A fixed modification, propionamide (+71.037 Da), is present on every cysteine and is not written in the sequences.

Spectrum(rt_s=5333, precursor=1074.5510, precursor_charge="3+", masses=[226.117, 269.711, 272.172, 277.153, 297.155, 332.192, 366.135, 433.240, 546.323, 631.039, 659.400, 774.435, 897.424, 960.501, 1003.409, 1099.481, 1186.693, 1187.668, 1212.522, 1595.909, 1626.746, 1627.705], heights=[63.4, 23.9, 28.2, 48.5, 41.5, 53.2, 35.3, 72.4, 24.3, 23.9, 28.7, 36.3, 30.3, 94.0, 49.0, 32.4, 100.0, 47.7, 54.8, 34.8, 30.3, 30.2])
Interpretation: YLVTFSPLMDTQDDPQAIIIWDILTGQK (90%)
Elemental formula: C148H229N33O45S; Calculated mass: 3220.6366 Da; Intensity explained: 64%; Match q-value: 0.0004; Protein match: Eukaryotic translation initiation factor 3 subunit B (EIF3B, A7MB16); Species: Bos taurus; Neutral mass: 3220.631 Da; Order not fixed by the main ion series: Y1-L2, V3-D14, P15-I18, G26-K28
Peak labels: internal PQ 226.117; b2+ 277.153; internal PQA 297.155; y3+ 332.192; y4+ 433.240; y5+ 546.323; y6+ 659.400; y7+ 774.435; y8+ 960.501; y10+ 1186.693; y14+ 1595.909; b14+ 1626.746

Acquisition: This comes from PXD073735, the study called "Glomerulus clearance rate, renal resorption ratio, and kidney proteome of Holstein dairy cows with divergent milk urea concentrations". Sample source (organism): Bos taurus. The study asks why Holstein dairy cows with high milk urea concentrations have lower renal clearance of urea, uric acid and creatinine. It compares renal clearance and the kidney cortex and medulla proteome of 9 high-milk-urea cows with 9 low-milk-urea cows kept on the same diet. Sample conditions: strain: German Holstein; material: kidney cortex and medulla; medium: total mixed ration, 15% crude protein. Digestion was done with trypsin. The instrument was Q Exactive HF.